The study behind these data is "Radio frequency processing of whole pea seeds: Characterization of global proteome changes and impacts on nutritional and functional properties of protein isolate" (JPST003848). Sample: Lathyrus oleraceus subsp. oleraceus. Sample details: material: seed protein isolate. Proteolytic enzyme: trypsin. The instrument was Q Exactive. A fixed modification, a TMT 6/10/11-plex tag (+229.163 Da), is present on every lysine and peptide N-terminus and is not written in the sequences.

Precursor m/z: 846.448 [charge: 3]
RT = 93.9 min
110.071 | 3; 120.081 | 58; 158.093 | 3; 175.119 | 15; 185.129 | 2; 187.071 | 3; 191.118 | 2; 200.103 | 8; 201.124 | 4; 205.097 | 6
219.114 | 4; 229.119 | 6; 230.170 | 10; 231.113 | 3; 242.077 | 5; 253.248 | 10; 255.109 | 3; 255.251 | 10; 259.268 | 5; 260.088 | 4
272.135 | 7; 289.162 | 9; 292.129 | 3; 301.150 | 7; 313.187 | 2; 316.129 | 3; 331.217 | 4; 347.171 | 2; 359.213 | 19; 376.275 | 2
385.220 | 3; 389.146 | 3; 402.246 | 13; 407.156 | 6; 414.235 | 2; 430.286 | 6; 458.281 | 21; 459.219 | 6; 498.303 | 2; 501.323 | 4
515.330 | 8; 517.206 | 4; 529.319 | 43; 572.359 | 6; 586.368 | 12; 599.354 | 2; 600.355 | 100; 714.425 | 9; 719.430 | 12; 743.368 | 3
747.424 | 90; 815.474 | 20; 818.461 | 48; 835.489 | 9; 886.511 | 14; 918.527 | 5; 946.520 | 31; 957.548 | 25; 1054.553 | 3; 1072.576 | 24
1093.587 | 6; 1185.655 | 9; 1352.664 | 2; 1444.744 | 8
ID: EVAAFAQFGSDLDAATQALLNR
How sure: 99%
PTMs: only the fixed ones; Chemical formula: C109[13C]4H178N29[15N]O36; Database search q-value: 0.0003; Protein match: ATP synthase subunit alpha, mitochondrial (ATPA, P05493); Location: 402-423; Observed mass: 2536.322 Da; Order taken from the database: G9-D11
Ion assignments: 600.355 is b4 | 747.424 is b5 | 120.081 is imm(F) | 818.461 is b6 | 529.319 is b3 | 946.520 is b7 | 957.548 is y9 | 1072.576 is y10 | 458.281 is b2 | 815.474 is y7 | 359.213 is b1 | 175.119 is y1 | 886.511 is y8 | 402.246 is y3 | 719.430 is a5 | 586.368 is y5 | 230.170 is intact tag | 289.162 is y2 | 1185.655 is y11 | 714.425 is y6 | 515.330 is y4 | 200.103 is int. AQ | 1444.744 is y14 | 272.135 is y2-NH3 | 301.150 is int. ATQ | 1093.587 is b8 | 430.286 is a2 | 205.097 is int. FG | 407.156 is int. FGSD | 229.119 is int. DL | 572.359 is a4 | 918.527 is a7 | 242.077 is int. GSD-H2O | 219.114 is int. AF | 331.217 is a1 | 501.323 is a3 | 201.124 is int. DL-CO | 260.088 is int. GSD | 385.220 is y3-NH3 | 158.093 is y1-NH3 | 187.071 is int. DA | 292.129 is int. FGS | 313.187 is int. QAL | 414.235 is int. TQAL | 185.129 is int. AL | 1352.664 is b11 | 347.171 is int. FAQ | 498.303 is y4-NH3 | 191.118 is int. AF-CO